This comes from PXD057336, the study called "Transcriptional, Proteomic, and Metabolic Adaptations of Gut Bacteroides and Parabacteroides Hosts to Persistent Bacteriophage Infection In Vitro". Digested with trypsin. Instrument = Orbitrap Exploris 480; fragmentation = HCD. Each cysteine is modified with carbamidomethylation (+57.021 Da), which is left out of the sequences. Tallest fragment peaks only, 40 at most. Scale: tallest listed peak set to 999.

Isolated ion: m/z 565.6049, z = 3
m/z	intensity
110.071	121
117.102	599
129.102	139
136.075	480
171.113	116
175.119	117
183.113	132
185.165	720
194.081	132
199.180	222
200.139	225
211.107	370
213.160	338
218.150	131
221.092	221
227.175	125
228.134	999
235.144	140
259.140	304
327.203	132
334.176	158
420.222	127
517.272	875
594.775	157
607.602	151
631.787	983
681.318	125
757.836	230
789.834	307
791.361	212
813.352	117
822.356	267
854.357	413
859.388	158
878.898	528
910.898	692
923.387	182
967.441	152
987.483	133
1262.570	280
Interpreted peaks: {"631.787": "y11++", "136.075": "Y immonium", "1262.570": "y11+", "200.139": "y2-H2O+", "791.361": "y14++", "334.176": "b3+", "129.102": "y1-H2O+", "218.150": "y2+", "681.318": "y12++", "171.113": "b2+"}
Hits:
* IGYVPCDKDNESVAK (90%)
Chemical formula: C72H115N19O26S | Intensity explained: 24% | Backbone bonds with an ion: 5 of 14 | Measured neutral mass: 1693.793 Da | Order not fixed by the main ion series: P5-V13, A14-K15
Probable second peptide in the scan: VQVILECTEHKDSGM(ox)PGTSR (4+), giving y1+ 175.119, b2+ 228.134, b3+ 327.203, y4+ 420.222, y5+ 517.272, y9+ 923.387